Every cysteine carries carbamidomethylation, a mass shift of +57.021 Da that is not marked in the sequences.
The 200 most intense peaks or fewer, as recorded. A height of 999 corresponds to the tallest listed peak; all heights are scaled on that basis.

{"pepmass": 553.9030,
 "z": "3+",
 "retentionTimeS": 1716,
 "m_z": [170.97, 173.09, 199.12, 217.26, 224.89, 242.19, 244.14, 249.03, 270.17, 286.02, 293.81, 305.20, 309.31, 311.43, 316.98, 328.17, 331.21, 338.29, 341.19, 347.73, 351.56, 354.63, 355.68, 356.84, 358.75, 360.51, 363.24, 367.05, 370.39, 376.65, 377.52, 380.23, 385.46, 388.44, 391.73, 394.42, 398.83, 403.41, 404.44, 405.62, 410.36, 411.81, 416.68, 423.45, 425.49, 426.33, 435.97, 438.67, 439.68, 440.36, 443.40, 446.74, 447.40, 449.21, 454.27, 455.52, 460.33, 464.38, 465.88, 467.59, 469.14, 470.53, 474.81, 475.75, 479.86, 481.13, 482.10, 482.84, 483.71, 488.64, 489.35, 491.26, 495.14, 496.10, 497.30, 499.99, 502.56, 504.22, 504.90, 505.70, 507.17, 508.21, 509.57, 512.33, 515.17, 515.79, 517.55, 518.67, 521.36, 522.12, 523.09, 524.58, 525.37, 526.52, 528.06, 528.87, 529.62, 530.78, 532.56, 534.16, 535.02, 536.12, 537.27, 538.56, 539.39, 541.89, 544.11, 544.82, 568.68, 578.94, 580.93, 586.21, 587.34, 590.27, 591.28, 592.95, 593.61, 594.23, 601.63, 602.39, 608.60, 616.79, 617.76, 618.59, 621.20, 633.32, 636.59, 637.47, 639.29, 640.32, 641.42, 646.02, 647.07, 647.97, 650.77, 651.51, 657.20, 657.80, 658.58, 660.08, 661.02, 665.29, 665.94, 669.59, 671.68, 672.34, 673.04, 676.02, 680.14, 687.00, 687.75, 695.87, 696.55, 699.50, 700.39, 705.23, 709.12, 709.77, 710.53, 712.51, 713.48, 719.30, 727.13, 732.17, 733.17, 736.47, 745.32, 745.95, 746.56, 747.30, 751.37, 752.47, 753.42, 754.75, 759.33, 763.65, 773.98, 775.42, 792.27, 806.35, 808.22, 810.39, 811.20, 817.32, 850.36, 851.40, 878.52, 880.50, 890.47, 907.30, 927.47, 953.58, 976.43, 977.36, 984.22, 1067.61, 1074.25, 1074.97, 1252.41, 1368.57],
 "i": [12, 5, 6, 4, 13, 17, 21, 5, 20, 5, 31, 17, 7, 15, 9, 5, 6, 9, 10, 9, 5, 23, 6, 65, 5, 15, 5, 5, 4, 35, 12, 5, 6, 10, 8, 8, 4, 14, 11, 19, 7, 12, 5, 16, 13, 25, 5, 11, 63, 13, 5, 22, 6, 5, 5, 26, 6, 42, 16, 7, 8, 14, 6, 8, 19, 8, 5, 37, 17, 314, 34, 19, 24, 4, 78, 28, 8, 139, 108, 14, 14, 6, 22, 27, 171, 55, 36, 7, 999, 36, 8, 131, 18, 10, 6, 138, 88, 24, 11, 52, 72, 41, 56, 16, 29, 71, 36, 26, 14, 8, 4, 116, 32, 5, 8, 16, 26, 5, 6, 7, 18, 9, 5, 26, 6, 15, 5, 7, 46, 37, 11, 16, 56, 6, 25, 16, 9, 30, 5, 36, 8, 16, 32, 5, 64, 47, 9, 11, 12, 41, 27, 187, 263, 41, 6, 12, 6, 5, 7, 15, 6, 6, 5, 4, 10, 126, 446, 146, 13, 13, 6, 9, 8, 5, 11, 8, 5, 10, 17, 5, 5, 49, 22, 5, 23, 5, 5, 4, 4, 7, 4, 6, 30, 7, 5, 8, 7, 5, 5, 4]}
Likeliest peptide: GIVRS[Phospho]PCGS[Phospho]PTGSPK
Certainty: 0.99
Close rivals: none
Mods: phosphorylation on S5 and phosphorylation on S9; Molecular formula: C62H108N20O27P2S; Precursor mass error: -1.0 ppm; Intensity explained: 50%; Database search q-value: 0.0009; Protein's organism: Mus musculus; Neutral mass: 1658.687 Da; Residues the ladder does not order: G1-I2, P6-C7, G8-S9, T11-S13, P14-K15
Assignments:
- y2, 244.14
- b3, 270.17
- y6²⁺, 293.81
- y8-H3PO4²⁺, 356.84
- b7-H3PO4²⁺, 376.65
- b4, 426.33
- b9-H3PO4²⁺, 488.64
- y5, 489.35
- precursor-H3PO4³⁺, 521.36
- b9-H2O²⁺, 528.87
- y10²⁺, 534.16
- b10-H3PO4²⁺, 537.27
- y6 or b10²⁺, 586.21
- y12-H3PO4²⁺, 647.07
- b13-H3PO4²⁺, 660.08
- b6-H2O, 672.34
- y12²⁺, 695.87
- y13-H3PO4²⁺, 696.55
- y13-H2O²⁺, 736.47
- y13²⁺, 745.32
- y8, 810.39
- y8 iso1, 811.20
- b7, 850.36
- b7 iso1, 851.40
- b9-H3PO4, 976.43
- b9-H3PO4 iso1, 977.36

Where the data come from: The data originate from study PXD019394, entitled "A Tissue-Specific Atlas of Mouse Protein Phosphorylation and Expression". The sample under study is from Mus musculus. Sample details: run type: fraction series; material: testis; extract: phosphopeptides, SCX-IMAC enrichment; fraction: 6. The digest was prepared with trypsin. The peptide ions were fragmented by CID; the mass spectrometer was LTQ Orbitrap. Fragments were measured at unit resolution, so match them within 0.5 m/z.